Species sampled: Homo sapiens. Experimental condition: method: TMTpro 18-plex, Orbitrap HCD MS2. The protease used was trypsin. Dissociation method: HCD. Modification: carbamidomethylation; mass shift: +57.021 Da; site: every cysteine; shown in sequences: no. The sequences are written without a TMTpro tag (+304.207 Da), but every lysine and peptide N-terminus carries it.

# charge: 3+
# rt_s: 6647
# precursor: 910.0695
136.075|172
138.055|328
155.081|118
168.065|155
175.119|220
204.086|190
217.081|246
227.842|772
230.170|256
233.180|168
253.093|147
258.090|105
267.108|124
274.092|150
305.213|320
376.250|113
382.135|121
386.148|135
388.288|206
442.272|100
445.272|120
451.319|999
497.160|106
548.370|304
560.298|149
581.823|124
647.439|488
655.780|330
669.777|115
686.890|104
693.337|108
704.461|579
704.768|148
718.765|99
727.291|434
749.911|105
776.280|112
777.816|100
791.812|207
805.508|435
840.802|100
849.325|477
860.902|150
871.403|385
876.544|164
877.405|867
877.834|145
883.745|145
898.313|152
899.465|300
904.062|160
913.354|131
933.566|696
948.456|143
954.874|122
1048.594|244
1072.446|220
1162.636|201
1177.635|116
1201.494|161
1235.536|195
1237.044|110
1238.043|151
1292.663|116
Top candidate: AGPNT[Phospho]AGGAATPSSGGGGGGGGSGGGAGGER picked at isotope +1 - 45%
Observed mass: 2727.187 Da (M+1 peak)
Peak labels:
175.119: y1
376.250: b1
1072.446: y15-NH3
904.062: precursor-NH3+++
305.213: whole tag